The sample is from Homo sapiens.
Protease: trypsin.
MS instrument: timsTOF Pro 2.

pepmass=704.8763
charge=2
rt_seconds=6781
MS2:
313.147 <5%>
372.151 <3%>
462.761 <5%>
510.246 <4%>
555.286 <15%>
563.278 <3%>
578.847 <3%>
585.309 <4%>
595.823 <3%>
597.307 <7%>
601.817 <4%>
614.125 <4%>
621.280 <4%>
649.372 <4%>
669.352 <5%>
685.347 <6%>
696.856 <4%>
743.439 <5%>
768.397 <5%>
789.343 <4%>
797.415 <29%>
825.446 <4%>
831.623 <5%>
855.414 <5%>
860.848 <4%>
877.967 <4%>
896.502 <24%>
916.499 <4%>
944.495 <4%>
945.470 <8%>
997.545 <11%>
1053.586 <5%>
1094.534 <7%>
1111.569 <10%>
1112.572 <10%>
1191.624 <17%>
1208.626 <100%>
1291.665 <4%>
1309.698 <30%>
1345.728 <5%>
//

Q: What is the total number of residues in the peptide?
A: Peptide length = 12 residues.

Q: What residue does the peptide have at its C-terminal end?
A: Lysine, K.

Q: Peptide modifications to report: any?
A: No.

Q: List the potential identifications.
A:
#1 VTPNTVLENFFK (confidence 99%)

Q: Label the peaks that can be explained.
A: {"555.286": "y(4)", "797.415": "y(6)", "896.502": "y(7)", "997.545": "y(8)", "1111.569": "y(9)", "1208.626": "y(10)", "1309.698": "y(11)", "1094.534": "y(9)-NH3", "1191.624": "y(10)-NH3", "595.823": "y(10)-H2O²⁺", "1291.665": "y(11)-H2O", "313.147": "internal TPN", "1112.572": "y(9) isotope"}

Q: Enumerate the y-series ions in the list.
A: y4, y6, y7, y8, y9, y10 and y11.